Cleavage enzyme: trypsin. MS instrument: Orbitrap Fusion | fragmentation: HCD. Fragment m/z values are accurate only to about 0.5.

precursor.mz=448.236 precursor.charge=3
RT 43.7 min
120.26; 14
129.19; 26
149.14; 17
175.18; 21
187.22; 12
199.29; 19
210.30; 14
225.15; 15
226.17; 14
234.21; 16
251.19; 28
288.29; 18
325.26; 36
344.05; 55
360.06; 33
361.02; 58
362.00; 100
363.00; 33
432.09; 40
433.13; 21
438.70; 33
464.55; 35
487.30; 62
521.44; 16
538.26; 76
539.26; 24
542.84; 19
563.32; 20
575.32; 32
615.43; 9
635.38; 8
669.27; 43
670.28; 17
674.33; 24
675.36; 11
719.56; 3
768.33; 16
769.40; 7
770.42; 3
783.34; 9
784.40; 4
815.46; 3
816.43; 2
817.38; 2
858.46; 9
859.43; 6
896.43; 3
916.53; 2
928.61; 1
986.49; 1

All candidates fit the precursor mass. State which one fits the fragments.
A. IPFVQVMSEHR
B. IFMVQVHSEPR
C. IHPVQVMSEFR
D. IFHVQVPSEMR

C.

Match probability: 0.99
Fragment assignments:
175.18,y1
538.26,y4
669.27,y5
768.33,y6
896.43,y7
615.43,y10(2+)
251.19,b2
575.32,b5
288.29,b5(2+)
674.33,b6
539.26,y4 M+1
670.28,y5 M+1
675.36,b6 M+1
769.40,y6 M+1